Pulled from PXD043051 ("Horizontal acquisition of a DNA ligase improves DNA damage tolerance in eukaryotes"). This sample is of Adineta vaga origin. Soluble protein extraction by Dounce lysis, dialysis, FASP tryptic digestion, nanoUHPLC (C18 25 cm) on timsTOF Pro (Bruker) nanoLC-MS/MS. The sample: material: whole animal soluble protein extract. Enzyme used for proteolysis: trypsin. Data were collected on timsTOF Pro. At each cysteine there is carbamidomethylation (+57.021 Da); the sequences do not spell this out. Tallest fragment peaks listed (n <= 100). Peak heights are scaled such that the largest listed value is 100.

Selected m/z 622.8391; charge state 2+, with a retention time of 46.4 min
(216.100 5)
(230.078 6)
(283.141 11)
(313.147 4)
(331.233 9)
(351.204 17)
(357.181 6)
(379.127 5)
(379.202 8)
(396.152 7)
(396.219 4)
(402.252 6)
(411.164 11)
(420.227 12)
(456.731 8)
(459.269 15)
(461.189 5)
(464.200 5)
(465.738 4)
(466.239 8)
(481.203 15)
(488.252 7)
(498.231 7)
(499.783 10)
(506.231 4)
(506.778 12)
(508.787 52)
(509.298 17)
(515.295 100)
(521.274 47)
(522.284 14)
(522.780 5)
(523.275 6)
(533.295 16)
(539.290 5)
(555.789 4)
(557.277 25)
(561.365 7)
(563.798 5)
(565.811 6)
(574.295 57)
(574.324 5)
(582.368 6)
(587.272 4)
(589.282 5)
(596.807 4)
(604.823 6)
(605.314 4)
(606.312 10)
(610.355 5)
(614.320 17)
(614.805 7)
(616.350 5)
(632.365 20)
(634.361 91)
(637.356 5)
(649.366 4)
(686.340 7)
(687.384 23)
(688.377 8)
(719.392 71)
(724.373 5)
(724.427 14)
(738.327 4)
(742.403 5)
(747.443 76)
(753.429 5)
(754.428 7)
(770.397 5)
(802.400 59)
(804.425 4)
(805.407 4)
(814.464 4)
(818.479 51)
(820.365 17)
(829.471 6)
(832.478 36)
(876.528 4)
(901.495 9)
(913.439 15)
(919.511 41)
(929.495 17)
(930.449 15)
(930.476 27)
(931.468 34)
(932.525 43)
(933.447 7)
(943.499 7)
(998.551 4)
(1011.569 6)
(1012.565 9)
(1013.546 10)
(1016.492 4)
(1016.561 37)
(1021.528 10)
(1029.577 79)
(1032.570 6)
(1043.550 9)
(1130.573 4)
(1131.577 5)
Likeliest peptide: TNPNAILTCLK (confidence 99%)
Modified residues: only the fixed ones
Molecular formula: C53H93N15O17S
Monoisotopic mass: 1243.6595 Da
Share of listed intensity explained: 38%
Bonds covered: 7 of 10
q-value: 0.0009
Fragment assignments: 420.227 [y3]; 521.274 [y4]; 634.361 [y5]; 747.443 [y6]; 818.479 [y7]; 932.525 [y8]; 1029.577 [y9]; 515.295 [y9++]; 216.100 [b2]; 313.147 [b3]; 498.231 [b5]; 616.350 [y5-H2O]; 1011.569 [y9-H2O]; 1012.565 [y9-NH3]; 506.778 [y9-NH3++]; 563.798 [y10-NH3++]; 481.203 [b5-NH3]; 614.320 [precursor-NH3++]; 283.141 [int PNA]; 488.252 [int ILTC]; 610.355 [int PNAILT]
Probable co-eluting peptide: DNPSLSVSDIAK (2+, m/z 623.32): 230.078 [b2]; 331.233 [y3]; 533.295 [y5]; 632.365 [y6]; 719.392 [y7]; 832.478 [y8]; 919.511 [y9]; 1016.561 [y10]